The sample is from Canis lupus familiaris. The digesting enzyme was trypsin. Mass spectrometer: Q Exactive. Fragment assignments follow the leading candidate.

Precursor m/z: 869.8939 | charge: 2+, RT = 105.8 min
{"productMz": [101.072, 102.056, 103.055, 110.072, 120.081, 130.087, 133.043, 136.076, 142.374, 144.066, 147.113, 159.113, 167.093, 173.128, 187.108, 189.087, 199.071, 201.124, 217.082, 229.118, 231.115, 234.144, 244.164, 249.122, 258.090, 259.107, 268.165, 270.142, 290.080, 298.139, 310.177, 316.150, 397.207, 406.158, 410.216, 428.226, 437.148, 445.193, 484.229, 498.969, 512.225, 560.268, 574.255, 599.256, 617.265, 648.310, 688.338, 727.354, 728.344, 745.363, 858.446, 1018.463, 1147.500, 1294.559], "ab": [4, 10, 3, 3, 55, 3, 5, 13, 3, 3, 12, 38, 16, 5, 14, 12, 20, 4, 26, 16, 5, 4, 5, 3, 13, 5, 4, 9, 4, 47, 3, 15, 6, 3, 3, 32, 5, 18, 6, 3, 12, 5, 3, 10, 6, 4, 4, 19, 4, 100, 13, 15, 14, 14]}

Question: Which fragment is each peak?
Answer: 147.113 -> y1+ +K, 234.144 -> y2+ +S, 428.226 -> y3+ +H(cam), 648.310 -> y5+ +GY, 745.363 -> y6+ +P, 858.446 -> y7+ +I, 217.082 -> b2+ +DT, 316.150 -> b3+ +V, 445.193 -> b4+ +E, 130.087 -> y1-NH3+, 410.216 -> y3-H2O+, 727.354 -> y6-H2O+, 728.344 -> y6-NH3+, 199.071 -> b2-H2O+, 298.139 -> b3-H2O+, 189.087 -> a2+, 173.128 -> int. TV-CO, 201.124 -> int. TV, 229.118 -> int. VE, 268.165 -> int. IPG, 290.080 -> int. EC(cam), 406.158 -> int. EFE, 437.148 -> int. FEC(cam), 512.225 -> int. PGYH(cam), 599.256 -> int. PGYH(cam)S, 102.056 -> imm. E, 110.072 -> imm. H, 120.081 -> imm. F, 133.043 -> imm. C(cam), 136.076 -> imm. Y

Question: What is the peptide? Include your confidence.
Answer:
1. DTVEFEC(cam)IPGYH(cam)SK, probability 90%

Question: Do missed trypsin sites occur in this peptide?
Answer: The peptide contains none.